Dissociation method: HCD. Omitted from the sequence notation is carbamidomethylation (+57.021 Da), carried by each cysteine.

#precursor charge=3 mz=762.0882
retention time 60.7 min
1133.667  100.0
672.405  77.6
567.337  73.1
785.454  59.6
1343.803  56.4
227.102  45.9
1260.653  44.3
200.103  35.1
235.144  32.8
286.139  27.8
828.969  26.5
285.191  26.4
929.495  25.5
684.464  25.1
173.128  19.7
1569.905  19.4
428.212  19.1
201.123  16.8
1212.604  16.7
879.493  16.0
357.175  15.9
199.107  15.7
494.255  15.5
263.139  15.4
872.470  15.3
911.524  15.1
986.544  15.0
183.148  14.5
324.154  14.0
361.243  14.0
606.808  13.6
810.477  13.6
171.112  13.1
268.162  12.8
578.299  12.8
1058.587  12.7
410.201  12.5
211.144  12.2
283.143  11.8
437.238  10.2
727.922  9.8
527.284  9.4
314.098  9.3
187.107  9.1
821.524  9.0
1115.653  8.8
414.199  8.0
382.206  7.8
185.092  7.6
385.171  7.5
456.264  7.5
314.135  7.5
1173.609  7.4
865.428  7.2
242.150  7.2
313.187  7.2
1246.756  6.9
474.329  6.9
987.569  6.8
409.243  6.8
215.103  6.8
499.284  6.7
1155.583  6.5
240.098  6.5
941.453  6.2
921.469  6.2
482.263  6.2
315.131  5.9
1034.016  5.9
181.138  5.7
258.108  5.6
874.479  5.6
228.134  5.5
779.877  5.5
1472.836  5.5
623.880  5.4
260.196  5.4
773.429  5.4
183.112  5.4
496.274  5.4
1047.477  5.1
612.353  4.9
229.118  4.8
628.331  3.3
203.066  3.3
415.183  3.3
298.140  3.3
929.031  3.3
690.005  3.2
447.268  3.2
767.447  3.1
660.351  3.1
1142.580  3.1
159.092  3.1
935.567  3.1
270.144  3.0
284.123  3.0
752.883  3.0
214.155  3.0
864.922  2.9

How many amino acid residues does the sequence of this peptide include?
22 amino acid residues.

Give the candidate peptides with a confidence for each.
1. AAGLDVTSPEPLPTNHPLLTLK (confidence 99%)

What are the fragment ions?
ion	m/z
y2	260.196
y3	361.243
y4	474.329
y6	684.464
y7	821.524
y8	935.567
y10	1133.667
y10++	567.337
y11	1246.756
y11++	623.880
y12	1343.803
y12++	672.405
y13	1472.836
y14	1569.905
y14++	785.454
y15++	828.969
y16++	879.493
y17++	929.031
y18++	986.544
b3	200.103
b4	313.187
b5	428.212
b6	527.284
b7	628.331
b10	941.453
y10-H2O	1115.653
y13-H2O++	727.922
b5-H2O	410.201
a4	285.191
a6	499.284
int. GL	171.112
int. VT-CO	173.128
int. VT-H2O	183.112
int. PL-CO	183.148
int. SP	185.092
int. DV-CO	187.107
int. PT	199.107
int. VT	201.123
int. PL	211.144
int. DV	215.103
int. PE	227.102
int. LD	229.118
int. AGL	242.150
int. GLD	286.139
int. SPE	314.135
int. PEP	324.154
int. AGLD	357.175
int. PLPT	409.243
int. TSPE	415.183
int. PEPL	437.238
int. PLPTNH	660.351

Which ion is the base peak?
The signal at m/z 1133.667 is annotated y10: the last 10 residues (PTNHPLLTLK), charge 1+.